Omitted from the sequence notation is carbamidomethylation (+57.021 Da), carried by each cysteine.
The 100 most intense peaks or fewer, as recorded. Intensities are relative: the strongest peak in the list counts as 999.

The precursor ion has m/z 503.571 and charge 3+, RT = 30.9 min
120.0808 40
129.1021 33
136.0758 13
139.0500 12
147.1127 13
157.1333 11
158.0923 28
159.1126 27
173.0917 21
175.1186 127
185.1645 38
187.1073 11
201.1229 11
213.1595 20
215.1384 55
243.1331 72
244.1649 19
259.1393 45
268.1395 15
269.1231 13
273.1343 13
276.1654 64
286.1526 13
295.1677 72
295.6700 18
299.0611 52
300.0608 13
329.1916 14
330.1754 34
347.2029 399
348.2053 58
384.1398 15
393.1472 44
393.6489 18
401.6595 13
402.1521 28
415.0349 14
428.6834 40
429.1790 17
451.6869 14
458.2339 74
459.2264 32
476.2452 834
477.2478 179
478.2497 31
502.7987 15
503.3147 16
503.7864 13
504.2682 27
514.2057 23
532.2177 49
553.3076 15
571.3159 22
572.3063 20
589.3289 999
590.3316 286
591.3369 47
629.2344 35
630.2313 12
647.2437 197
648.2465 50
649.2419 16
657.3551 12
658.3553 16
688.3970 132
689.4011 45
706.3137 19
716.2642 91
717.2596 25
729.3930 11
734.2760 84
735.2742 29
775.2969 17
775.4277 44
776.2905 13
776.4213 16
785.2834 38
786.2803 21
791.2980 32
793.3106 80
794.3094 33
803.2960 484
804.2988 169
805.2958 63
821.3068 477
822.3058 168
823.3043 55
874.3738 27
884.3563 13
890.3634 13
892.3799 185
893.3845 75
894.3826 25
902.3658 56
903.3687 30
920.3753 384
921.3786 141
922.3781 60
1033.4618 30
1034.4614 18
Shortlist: {"ERMDDSSVLEATR": 0.99}
Molecular formula: C59H101N19O25S
Calculated mass: 1507.6937 Da
Share of listed intensity explained: 90%
Residues the ladder does not order: E1-R2, M3-D4
Fragment matches: 158.0923 y1-17, 159.1126 int. SV-28, 173.0917 int. AT, 175.1186 y1, 185.1645 int. VL-28, 187.1073 int. SV, 213.1595 int. VL, 215.1384 int. LE-28, 243.1331 int. LE, 259.1393 y2-17, 268.1395 b2-18, 269.1231 b2-17, 276.1654 y2, 286.1526 b2, 295.1677 y5^2, 295.6700 y5^2 isotope, 329.1916 y3-18, 330.1754 y3-17, 347.2029 y3, 348.2053 y3 isotope, 402.1521 b7-18^2, 451.6869 b8-18^2, 458.2339 y4-18, 476.2452 y4, 477.2478 y4 isotope, 478.2497 y4 2nd isotope, 514.2057 b4-18, 532.2177 b4, 571.3159 y5-18, 572.3063 y5-17, 589.3289 y5, 590.3316 y5 isotope, 591.3369 y5 2nd isotope, 629.2344 b5-18, 647.2437 b5, 648.2465 b5 isotope, 688.3970 y6, 689.4011 y6 isotope, 716.2642 b6-18, 734.2760 b6, 735.2742 b6 isotope, 775.4277 y7, 793.3106 a7, 794.3094 a7 isotope, 803.2960 b7-18, 804.2988 b7-18 isotope, 805.2958 b7-18 2nd isotope, 821.3068 b7, 822.3058 b7 isotope, 823.3043 b7 2nd isotope, 892.3799 a8, 893.3845 a8 isotope, 894.3826 a8 2nd isotope, 902.3658 b8-18, 903.3687 b8-18 isotope, 920.3753 b8, 921.3786 b8 isotope, 922.3781 b8 2nd isotope, 1033.4618 b9, 1034.4614 b9 isotope

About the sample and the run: Sample from Homo sapiens. Frag. method: HCD.